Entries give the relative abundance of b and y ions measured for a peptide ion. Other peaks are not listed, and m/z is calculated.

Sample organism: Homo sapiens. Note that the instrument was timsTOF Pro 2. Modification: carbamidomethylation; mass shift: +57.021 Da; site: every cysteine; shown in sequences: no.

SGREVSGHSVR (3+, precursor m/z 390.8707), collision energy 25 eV
#1 274.187 435 = y2
#2 278.154 537 = y5^2+
#3 301.162 426 = b3
#4 321.670 389 = y6^2+
#5 337.167 130 = b7^2+
#6 361.219 694 = y3
#7 430.204 527 = b4
#8 449.212 92 = b9^2+
#9 498.278 546 = y4
#10 529.273 527 = b5
#11 555.300 194 = y5
#12 616.305 185 = b6
#13 642.332 389 = y6
#14 673.326 999 = b7
#15 741.400 324 = y7
#16 870.443 194 = y8

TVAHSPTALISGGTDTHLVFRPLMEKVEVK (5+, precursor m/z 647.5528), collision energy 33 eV
#1 246.181 999 = y2
#2 375.224 768 = y3
#3 409.219 333 = b4
#4 496.251 577 = b5
#5 602.387 500 = y5
#6 688.392 435 = y11^2+
#7 694.352 295 = b7
#8 765.389 282 = b8
#9 794.468 448 = y13^2+
#10 862.998 128 = y14^2+
#11 878.473 346 = b9
#12 975.554 551 = y8
#13 1003.521 154 = b20^2+
#14 1050.070 679 = y18^2+
#15 1078.580 704 = y19^2+
#16 1122.096 320 = y20^2+
#17 1235.180 128 = y22^2+

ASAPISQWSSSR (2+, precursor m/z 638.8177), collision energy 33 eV
#1 327.166 84 = b4
#2 436.215 646 = y4
#3 527.282 92 = b6
#4 622.294 462 = y5
#5 655.341 101 = b7
#6 750.353 462 = y6
#7 837.385 923 = y7
#8 841.420 311 = b8
#9 928.452 84 = b9
#10 950.469 353 = y8
#11 1047.522 999 = y9
#12 1118.559 92 = y10

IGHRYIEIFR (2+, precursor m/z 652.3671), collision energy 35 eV
#1 322.187 129 = y2
#2 435.271 534 = y3
#3 464.273 386 = b4
#4 677.398 109 = y5
#5 740.420 999 = b6
#6 840.461 119 = y6
#7 869.463 445 = b7
#8 982.547 228 = b8
#9 1129.615 386 = b9

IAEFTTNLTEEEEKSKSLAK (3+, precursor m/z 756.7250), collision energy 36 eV
#1 314.171 999 = b3
#2 331.234 98 = y3
#3 418.266 401 = y4
#4 461.239 82 = b4
#5 510.290 737 = y9^2+
#6 562.287 172 = b5
#7 574.812 500 = y10^2+
#8 633.393 426 = y6
#9 639.333 557 = y11^2+
#10 663.335 328 = b6
#11 689.857 393 = y12^2+
#12 746.399 557 = y13^2+
#13 761.488 287 = y7
#14 803.420 401 = y14^2+
#15 853.944 516 = y15^2+
#16 890.462 467 = b8
#17 890.531 164 = y8
#18 904.468 418 = y16^2+
#19 969.471 508 = b17^2+
#20 978.002 524 = y17^2+
#21 991.509 82 = b9
#22 1019.573 98 = y9
#23 1026.013 303 = b18^2+
#24 1042.523 311 = y18^2+
#25 1061.531 393 = b19^2+
#26 1078.042 500 = y19^2+
#27 1148.616 90 = y10
#28 1277.658 82 = y11
#29 1378.706 360 = y12

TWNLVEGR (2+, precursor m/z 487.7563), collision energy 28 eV
#1 232.140 269 = y2
#2 288.134 935 = b2
#3 361.183 387 = y3
#4 402.177 709 = b3
#5 460.251 655 = y4
#6 573.336 236 = y5
#7 687.378 999 = y6

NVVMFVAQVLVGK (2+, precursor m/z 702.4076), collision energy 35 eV
#1 204.134 467 = y2
#2 303.203 183 = y3
#3 313.187 779 = b3
#4 416.287 339 = y4
#5 444.228 999 = b4
#6 591.296 385 = b5
#7 643.414 302 = y6
#8 714.451 385 = y7
#9 761.401 486 = b7
#10 813.519 321 = y8
#11 889.460 110 = b8
#12 960.588 422 = y9
#13 988.528 202 = b9
#14 1091.628 284 = y10
#15 1190.697 119 = y11

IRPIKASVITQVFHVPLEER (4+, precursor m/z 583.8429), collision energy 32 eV
#1 480.329 605 = b4
#2 489.827 329 = b9^2+
#3 546.288 197 = y4
#4 608.424 408 = b5
#5 643.341 815 = y5
#6 677.859 999 = y11^2+
#7 679.461 710 = b6
#8 742.409 408 = y6
#9 879.468 131 = y7
#10 1026.537 131 = y8
#11 1207.752 486 = b11

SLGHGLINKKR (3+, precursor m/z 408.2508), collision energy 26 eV
#1 329.722 397 = y5^2+
#2 414.774 411 = y7^2+
#3 431.309 999 = y3
#4 483.304 999 = y8^2+
#5 545.352 617 = y4
#6 565.309 382 = b6
#7 658.436 162 = y5
#8 828.541 411 = y7

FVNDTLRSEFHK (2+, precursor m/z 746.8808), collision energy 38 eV
#1 247.144 999 = b2
#2 284.172 927 = y2
#3 431.240 159 = y3
#4 476.214 319 = b4
#5 647.315 159 = y5
#6 690.346 608 = b6
#7 803.416 811 = y6
#8 916.500 739 = y7
#9 933.479 608 = b8
#10 1062.521 622 = b9
#11 1132.575 362 = y9
#12 1209.590 159 = b10
#13 1246.617 145 = y10
#14 1346.649 159 = b11

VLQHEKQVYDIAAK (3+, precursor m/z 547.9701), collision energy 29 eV
#1 289.187 784 = y3
#2 341.218 323 = b3
#3 432.240 753 = b7^2+
#4 478.277 154 = b4
#5 517.298 323 = y5
#6 563.306 400 = b9^2+
#7 607.320 999 = b5
#8 620.820 184 = b10^2+
#9 680.361 154 = y6
#10 715.375 768 = y12^2+
#11 748.399 692 = b13^2+
#12 779.430 154 = y7
#13 863.473 323 = b7
#14 1035.583 154 = y9
#15 1164.626 169 = y10

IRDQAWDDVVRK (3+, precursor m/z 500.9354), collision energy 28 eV
#1 270.192 184 = b2
#2 303.214 352 = y2
#3 308.692 163 = y5^2+
#4 366.206 321 = y6^2+
#5 385.219 449 = b3
#6 385.701 112 = b6^2+
#7 402.282 418 = y3
#8 443.214 428 = b7^2+
#9 459.246 224 = y7^2+
#10 501.351 265 = y4
#11 513.278 999 = b4
#12 550.262 127 = b9^2+
#13 584.315 693 = b5
#14 616.307 214 = y10^2+
#15 616.378 280 = y5
#16 731.405 770 = y6
#17 770.394 66 = b6
#18 885.421 138 = b7
#19 917.484 107 = y7
#20 1000.448 61 = b8
#21 1099.517 133 = b9

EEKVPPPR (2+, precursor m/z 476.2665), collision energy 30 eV
#1 272.172 118 = y2
#2 369.224 612 = y3
#3 387.187 148 = b3
#4 466.277 167 = y4
#5 565.346 999 = y5
#6 822.483 27 = y7